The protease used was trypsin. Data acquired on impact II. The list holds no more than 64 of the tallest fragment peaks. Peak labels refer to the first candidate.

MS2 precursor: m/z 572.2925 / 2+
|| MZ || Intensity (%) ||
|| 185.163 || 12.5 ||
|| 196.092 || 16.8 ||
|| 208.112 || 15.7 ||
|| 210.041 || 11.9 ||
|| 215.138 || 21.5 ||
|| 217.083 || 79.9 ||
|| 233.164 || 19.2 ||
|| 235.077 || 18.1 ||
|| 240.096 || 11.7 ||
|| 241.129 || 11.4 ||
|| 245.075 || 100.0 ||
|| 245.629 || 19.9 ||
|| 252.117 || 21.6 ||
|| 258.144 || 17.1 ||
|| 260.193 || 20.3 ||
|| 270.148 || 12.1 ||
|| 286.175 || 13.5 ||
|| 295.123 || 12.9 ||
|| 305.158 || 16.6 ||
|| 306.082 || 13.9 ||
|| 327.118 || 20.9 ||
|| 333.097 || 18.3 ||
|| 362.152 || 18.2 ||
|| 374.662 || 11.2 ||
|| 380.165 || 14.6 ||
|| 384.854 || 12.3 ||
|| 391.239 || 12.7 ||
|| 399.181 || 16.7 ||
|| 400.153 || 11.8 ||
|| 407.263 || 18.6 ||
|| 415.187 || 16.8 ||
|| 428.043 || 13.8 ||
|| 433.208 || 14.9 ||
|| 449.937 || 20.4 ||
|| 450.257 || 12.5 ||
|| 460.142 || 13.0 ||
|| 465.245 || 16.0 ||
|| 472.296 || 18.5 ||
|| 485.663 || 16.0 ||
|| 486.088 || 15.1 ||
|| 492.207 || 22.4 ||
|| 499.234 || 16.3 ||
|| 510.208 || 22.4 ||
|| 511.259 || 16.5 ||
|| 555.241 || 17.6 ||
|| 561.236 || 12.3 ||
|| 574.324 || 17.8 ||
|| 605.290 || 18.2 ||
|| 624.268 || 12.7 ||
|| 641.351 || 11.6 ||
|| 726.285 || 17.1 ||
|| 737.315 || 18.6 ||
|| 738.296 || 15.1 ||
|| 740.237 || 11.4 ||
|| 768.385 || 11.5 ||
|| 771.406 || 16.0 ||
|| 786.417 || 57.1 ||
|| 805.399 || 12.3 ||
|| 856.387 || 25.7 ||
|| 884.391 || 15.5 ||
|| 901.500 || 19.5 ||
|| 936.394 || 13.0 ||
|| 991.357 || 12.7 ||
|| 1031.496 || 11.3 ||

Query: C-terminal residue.
Lysine (K)

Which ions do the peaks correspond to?
y2: 260.193
y3: 407.263
y6: 786.417
y7^2: 450.257
b2: 245.075
b6: 737.315
b7: 884.391
b8^2: 499.234
y5-17: 641.351
a2: 217.083
a7: 856.387
int QNH: 380.165

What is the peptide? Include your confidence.
DELQNHFIK, secure, 99%